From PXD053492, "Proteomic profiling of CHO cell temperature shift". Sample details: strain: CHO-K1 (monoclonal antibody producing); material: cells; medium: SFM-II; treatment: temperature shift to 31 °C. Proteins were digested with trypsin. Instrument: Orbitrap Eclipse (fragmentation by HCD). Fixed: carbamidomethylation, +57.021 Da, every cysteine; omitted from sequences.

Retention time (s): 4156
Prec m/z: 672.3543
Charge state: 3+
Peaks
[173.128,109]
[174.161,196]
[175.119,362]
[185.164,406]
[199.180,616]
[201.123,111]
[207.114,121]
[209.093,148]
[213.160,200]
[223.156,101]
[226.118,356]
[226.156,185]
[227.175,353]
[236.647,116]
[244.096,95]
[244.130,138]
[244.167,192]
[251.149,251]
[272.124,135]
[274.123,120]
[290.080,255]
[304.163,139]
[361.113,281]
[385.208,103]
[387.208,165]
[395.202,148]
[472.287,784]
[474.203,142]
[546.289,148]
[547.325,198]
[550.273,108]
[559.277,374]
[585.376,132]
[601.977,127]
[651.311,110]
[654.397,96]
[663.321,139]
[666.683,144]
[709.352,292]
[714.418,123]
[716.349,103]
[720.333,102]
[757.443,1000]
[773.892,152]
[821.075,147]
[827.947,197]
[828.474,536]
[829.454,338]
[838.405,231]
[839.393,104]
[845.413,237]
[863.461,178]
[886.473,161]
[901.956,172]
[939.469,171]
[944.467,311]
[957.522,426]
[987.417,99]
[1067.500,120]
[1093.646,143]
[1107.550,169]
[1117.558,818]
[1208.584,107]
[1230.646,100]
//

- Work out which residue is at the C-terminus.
  R = arginine.

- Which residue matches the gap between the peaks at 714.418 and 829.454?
  With a residue mass of 115.027, aspartate (D) matches the gap of 115.036.

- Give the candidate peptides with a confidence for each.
  DKPKPQLTYDDEIPSLR
Posterior probability: 99%

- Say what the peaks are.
  175.119 [y1+], 472.287 [y4+], 236.647 [y4++], 585.376 [y5+], 714.418 [y6+], 829.454 [y7+], 944.467 [y8+], 1107.550 [y9+], 1208.584 [y10+], 773.892 [y13++], 886.473 [y15++], 244.130 [b2+], 651.311 [b11++], 716.349 [y12-H2O++], 226.118 [b2-H2O+], 666.683 [p-NH3+++]

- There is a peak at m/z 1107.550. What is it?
  Assignment for m/z 1107.550: y9+, i.e. the last 9 residues (YDDEIPSLR), charge 1+.

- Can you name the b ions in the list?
  b2 and b11.

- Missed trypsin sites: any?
  Missed sites: 0.